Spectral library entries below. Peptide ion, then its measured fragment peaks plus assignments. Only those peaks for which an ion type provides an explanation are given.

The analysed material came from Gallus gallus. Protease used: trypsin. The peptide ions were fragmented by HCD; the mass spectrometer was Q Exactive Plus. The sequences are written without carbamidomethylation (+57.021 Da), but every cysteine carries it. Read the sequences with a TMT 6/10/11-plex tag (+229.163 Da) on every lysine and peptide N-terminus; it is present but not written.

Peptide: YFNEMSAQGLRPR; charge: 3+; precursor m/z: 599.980
101.07 16 imm. Q
102.06 34 imm. E
104.05 55 imm. M
112.09 17 imm. R-NH3
120.08 26 imm. F
136.08 28 imm. Y
175.12 39 y1
230.17 83 intact tag
255.14 14 y2-NH3
272.17 44 y2
365.24 12 a1
393.23 33 b1
411.25 12 y3-NH3
508.28 16 y9(2+)
540.30 35 b2
581.35 38 y5-NH3
594.31 20 precursor-NH3(3+)
654.34 53 b3
703.35 23 y12(2+)
709.41 28 y6-NH3
755.39 21 a4
780.45 21 y7-NH3
783.38 100 b4
867.48 33 y8-NH3
884.50 11 y8
914.42 17 b5
998.52 13 y9-NH3
1001.46 13 b6
Estimated confidence: 99%